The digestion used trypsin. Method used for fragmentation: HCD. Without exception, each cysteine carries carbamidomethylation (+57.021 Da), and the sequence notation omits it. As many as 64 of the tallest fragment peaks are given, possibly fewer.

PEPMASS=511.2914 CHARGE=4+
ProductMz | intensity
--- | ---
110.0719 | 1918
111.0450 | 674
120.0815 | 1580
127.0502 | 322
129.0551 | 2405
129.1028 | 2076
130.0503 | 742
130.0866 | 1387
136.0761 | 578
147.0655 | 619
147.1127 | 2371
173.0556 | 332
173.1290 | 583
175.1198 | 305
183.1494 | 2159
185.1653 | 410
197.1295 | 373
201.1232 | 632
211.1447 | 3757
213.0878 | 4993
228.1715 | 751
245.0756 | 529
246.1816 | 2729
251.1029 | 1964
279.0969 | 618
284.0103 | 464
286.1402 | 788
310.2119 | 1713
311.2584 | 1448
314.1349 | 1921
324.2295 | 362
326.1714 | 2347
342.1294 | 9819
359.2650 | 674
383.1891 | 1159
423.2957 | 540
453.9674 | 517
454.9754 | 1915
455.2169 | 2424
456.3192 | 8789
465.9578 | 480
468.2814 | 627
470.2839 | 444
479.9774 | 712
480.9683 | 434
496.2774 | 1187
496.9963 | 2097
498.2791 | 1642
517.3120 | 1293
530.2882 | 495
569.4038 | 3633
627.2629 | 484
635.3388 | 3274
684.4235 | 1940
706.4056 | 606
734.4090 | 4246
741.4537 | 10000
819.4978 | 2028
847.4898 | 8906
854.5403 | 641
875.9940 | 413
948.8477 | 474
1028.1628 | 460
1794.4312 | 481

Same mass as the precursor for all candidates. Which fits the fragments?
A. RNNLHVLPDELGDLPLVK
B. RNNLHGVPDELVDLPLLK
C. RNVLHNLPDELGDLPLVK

Choice A, RNNLHVLPDELGDLPLVK.

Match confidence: secure, 99%
Fragment matches: 741.4537 [y7], 342.1294 [int(PDE)], 847.4898 [b7], 456.3192 [y4], 213.0878 [int(PD)], 734.4090 [b6], 211.1447 [int(LP)], 569.4038 [y5], 635.3388 [b5], 246.1816 [y2], 455.2169 [int(LPDE)], 147.1127 [y1], 326.1714 [int(LPD)], 183.1494 [int(LP-CO)], 129.1028 [y1-H2O], 819.4978 [a7], 684.4235 [y6], 110.0719 [Imm-H], 310.2119 [int(VLP)], 498.2791 [b4], 130.0866 [y1-NH3], 286.1402 [int(LGD)], 228.1715 [y2-H2O], 359.2650 [y3], 854.5403 [y8], 423.2957 [int(LPLV)], 245.0756 [int(DE)], 530.2882 [b9 2+], 627.2629 [int(PDELGD)], 470.2839 [a4], 324.2295 [int(LPL)], 173.0556 [int(GD)]